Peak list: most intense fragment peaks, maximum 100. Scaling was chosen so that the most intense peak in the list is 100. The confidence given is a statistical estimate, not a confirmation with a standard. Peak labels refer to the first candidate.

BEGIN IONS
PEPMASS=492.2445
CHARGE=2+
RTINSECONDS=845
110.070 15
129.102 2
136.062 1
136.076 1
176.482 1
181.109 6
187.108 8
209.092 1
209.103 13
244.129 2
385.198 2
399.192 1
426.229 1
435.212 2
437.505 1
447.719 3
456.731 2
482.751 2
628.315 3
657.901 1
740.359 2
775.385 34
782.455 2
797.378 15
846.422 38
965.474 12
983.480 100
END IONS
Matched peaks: 187.108 = y2 +PA, 244.129 = y3 +G, 628.315 = y7, 775.385 = y8 +F, 846.422 = y9 +A, 209.103 = b2 +HA, 740.359 = b7, 797.378 = b8 +G, 399.192 = b8^2, 447.719 = b9^2 +P, 181.109 = a2, 983.480 = precursor, 385.198 = int(RNGG), 110.070 = imm. H
Match: HAFRNGGGPA - 99%
Molecular formula: C42H62N16O12; Monoisotopic mass: 982.4733 Da; Error: +1.2 ppm; Cleavages seen: 6 of 9; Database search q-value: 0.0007; Taxon: Homo sapiens

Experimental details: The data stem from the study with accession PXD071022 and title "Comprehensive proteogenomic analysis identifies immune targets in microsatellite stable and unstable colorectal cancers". Sample from Homo sapiens. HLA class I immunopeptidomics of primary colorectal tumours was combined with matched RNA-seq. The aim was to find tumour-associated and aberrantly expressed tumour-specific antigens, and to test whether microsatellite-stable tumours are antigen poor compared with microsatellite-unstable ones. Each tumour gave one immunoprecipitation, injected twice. Experimental condition: material: primary tumor tissue (colon); clinical group: colorectal adenocarcinoma; extract: HLA class I peptides (W6/32 immunoprecipitation). Prep note: protease digestion skipped. The mass spectrometer was Orbitrap Ascend.